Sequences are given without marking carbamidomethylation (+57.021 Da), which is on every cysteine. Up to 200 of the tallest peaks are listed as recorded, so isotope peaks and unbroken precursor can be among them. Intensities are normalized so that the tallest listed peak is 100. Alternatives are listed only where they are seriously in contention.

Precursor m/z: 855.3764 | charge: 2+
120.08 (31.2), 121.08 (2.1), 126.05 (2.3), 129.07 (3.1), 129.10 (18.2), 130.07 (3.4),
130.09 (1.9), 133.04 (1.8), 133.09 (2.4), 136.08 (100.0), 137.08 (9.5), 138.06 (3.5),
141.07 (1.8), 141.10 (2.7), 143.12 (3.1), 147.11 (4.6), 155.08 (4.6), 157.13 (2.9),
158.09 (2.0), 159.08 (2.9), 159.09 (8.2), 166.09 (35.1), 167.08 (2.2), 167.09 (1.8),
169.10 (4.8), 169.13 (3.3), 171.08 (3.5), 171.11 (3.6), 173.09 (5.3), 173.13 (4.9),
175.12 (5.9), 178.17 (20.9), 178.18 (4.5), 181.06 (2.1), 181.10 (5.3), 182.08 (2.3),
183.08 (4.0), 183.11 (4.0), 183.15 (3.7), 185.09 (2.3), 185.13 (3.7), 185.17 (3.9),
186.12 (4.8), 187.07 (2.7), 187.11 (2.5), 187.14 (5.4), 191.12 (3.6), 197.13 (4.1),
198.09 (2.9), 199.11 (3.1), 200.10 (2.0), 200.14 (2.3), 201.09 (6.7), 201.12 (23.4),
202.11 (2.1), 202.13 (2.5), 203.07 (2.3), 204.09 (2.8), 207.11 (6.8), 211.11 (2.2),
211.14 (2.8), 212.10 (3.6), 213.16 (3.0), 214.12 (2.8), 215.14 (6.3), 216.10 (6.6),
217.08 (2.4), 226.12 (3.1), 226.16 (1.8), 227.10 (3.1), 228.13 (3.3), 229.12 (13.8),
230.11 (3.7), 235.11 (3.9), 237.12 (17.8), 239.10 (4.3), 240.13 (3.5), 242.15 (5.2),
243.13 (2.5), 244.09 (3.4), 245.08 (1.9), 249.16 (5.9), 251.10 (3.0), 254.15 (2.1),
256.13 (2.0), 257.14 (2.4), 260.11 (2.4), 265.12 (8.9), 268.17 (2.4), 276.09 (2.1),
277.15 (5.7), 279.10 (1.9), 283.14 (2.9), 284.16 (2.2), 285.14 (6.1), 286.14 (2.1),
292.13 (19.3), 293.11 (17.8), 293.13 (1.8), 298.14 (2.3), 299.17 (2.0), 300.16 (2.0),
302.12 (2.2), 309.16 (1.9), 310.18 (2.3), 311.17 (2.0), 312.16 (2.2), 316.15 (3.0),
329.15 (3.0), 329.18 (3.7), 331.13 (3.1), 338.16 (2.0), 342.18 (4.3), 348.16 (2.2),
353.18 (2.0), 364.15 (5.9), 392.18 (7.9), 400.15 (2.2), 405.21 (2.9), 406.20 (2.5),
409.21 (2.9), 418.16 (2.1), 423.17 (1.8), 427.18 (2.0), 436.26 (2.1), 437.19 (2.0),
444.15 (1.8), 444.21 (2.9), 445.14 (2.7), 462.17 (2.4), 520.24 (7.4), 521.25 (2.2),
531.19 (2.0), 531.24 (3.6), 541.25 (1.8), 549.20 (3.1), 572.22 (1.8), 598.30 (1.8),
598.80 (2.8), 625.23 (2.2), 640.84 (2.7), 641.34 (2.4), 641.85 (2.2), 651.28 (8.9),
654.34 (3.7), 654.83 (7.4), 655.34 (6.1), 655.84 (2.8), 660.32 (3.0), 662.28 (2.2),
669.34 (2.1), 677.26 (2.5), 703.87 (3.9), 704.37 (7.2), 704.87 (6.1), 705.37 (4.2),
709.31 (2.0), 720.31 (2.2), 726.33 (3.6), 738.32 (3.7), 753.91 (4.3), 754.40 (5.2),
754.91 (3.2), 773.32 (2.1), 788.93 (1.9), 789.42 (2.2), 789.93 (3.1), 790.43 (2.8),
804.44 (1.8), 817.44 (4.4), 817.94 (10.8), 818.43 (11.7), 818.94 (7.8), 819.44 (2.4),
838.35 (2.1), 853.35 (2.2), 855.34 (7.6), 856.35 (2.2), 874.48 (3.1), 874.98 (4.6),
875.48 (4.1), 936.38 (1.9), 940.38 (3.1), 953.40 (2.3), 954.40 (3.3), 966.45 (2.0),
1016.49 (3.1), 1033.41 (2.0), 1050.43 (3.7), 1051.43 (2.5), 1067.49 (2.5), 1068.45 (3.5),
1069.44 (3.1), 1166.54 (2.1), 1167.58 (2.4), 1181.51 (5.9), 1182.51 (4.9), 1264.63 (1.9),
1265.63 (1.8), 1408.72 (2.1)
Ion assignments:
imm(F)	120.08
imm(F) M+1	121.08
imm(Y)	136.08
imm(Y) M+1	137.08
y1	166.09
y1 M+1	167.09
a2	201.12
a2 M+1	202.13
b2-H2O	211.11
b2	229.12
y2	237.12
int SQL-H2O	311.17
int SQL	329.18
int DSQ	331.13
y3-H2O	348.16
int YEA	364.15
b3	392.18
int LYQ	405.21
int LYE	406.20
int SDSQ	418.16
int YQM	423.17
int DSQL	444.21
int QMSD	462.17
b4	520.24
b4 M+1	521.25
b5	651.28
b6-H2O	720.31
b6	738.32
b7	853.35
b8	940.38
b9-H2O	1050.43
b9-H2O M+1	1051.43
b10	1181.51
b10 M+1	1182.51
Rank 1: DLYQMSDSQLYEAF
Estimated probability: 99%
Explained intensity: 34%
Backbone bonds with an ion: 10 of 13
Precursor neutral mass: 1708.738 Da
Termini: one end was not made by the enzyme

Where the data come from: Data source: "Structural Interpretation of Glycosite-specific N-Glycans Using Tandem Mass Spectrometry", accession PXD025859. The sample: organism: Mus musculus; material: brain; treatment: hexosaminidase. Peptides were produced with trypsin as the protease. Peptides were fragmented with HCD and the spectra were recorded on Orbitrap Fusion Lumos.